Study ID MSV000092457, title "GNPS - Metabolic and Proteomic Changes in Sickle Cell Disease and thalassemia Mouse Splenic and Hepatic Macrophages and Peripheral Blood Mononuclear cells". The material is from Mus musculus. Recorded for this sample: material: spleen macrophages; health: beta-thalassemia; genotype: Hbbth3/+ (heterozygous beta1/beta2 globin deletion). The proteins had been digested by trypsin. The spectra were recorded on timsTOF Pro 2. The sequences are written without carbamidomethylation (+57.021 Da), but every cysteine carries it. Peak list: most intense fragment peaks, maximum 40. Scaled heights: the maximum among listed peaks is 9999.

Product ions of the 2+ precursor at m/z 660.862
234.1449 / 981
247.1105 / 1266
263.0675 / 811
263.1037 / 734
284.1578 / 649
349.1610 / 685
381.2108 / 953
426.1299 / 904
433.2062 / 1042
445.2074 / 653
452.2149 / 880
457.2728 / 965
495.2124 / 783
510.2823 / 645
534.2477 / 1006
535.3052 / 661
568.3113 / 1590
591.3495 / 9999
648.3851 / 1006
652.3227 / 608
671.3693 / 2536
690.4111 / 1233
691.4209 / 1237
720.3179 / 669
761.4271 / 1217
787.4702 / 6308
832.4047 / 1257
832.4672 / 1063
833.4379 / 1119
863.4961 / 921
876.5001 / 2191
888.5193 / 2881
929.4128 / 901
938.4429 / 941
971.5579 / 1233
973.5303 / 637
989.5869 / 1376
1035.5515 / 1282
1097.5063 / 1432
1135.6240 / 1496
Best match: SVVM(+15.99)TPVPLFSK
Confidence in the match: secure, 99%
Molecular formula: C61H101N13O17S; Monoisotopic mass: 1319.7159 Da; Protein match: Cyclin-G-associated kinase (Gak, Q99KY4); Protein positions: 577-588; Species: Mus musculus; Order taken from the database: S1-V3, P8-L9, S11-K12
Peak labels: y2 (234.1449), y3 (381.2108), y5 (591.3495), y6 (690.4111), y7 (787.4702), y8 (888.5193), y9 (1035.5515), b4 (433.2062), y9-CH4SO (971.5579), VM(+15.99) internal (247.1105), VM(+15.99)TP internal (445.2074)